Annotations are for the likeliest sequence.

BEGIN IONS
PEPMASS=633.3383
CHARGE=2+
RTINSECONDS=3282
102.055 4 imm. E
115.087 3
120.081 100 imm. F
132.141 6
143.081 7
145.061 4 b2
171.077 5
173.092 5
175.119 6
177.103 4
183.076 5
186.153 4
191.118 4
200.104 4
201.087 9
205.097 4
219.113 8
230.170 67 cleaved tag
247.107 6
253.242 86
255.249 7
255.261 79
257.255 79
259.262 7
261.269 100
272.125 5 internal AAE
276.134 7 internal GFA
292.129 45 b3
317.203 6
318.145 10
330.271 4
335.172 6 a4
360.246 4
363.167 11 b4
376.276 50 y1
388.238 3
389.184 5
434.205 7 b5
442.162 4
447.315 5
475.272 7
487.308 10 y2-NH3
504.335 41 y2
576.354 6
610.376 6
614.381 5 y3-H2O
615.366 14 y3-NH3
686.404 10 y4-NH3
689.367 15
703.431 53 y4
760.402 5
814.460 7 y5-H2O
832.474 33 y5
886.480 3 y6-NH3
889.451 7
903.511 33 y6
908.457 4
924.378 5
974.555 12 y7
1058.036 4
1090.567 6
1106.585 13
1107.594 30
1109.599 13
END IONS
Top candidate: SGFAAEAQQK[+229.1629]
Confidence: almost certain, 99%
Molecular formula: C52[13C]4H89N14[15N]O18; Calculated monoisotopic mass: 1264.6615 Da; Mass error: +0.5 ppm; Bonds covered: 7 of 9; Protein: Transgelin (MGAL_10B074503, A0A8B6CWL2); Order not shown by the fragments: S1-G2, A7-Q8

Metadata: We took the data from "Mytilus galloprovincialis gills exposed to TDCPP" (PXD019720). Sample source (organism): Mytilus galloprovincialis. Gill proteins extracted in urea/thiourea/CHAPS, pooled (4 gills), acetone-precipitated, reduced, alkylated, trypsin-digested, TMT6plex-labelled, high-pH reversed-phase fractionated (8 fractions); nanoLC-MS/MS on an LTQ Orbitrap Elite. Digestion enzyme: trypsin. The peptides were measured on LTQ Orbitrap Elite.